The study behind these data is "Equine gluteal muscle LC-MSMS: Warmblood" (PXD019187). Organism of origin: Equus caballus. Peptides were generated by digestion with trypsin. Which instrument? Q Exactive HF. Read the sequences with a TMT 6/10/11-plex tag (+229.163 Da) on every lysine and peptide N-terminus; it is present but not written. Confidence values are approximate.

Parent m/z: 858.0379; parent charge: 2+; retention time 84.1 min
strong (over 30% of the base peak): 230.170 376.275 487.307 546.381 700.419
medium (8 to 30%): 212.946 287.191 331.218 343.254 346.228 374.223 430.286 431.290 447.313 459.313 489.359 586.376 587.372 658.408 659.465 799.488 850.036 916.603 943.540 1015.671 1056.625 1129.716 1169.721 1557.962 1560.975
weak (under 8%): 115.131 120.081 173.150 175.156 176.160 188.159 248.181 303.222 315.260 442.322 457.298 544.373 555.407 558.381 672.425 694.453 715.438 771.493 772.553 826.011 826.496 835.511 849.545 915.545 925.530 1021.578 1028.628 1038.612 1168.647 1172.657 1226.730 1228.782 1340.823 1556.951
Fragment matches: 230.170 (cleaved tag), 287.191 (b1), 346.228 (a2), 374.223 (b2), 376.275 (y1), 459.313 (a3), 487.307 (b3), 489.359 (y2), 546.381 (y3), 558.381 (a4), 586.376 (b4), 659.465 (y4), 672.425 (a5), 700.419 (b5), 771.493 (a6), 772.553 (y5), 799.488 (b6), 915.545 (a8), 916.603 (y7), 925.530 (b8-H2O), 943.540 (b8), 1015.671 (y8), 1028.628 (a9), 1038.612 (b9-H2O), 1056.625 (b9), 1129.716 (y9), 1226.730 (b11), 1228.782 (y10)
Shortlist:
#1 GSIVNVGSIIGLK [99%]
PTMs: only the fixed ones | Chemical formula: C72[13C]8H141N17[15N]2O21 | Mass error: -8.5 ppm | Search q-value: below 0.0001 | Species: Equus caballus | Precursor neutral mass: 1714.061 Da | Residues the ladder does not order: G7-S8